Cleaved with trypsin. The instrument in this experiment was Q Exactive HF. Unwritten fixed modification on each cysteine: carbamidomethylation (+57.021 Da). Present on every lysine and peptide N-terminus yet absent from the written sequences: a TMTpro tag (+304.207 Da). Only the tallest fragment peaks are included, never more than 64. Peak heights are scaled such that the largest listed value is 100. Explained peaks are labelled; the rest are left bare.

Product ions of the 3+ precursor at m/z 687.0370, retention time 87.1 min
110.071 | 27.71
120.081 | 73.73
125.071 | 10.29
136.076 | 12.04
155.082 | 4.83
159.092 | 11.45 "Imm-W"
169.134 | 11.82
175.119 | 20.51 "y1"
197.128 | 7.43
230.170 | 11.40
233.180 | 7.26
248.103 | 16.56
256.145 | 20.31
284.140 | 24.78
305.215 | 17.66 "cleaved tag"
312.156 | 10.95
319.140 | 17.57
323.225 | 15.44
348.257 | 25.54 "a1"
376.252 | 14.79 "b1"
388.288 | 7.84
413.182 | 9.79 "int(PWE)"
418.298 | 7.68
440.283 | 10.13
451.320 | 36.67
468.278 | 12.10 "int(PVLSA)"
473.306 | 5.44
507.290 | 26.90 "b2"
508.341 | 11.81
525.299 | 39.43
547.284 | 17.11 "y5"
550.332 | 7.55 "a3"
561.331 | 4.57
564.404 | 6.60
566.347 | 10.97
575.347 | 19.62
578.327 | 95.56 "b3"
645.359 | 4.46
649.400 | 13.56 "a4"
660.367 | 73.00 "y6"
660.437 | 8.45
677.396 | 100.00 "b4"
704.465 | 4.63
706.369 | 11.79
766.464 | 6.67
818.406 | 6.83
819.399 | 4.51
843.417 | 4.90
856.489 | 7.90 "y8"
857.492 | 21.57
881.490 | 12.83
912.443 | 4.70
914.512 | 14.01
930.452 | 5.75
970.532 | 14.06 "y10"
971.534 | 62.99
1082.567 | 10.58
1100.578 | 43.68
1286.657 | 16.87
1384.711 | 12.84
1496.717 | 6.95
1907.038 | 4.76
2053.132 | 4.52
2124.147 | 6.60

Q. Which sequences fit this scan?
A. AMAVPWEGGPVLSAVDR
Confidence: 99%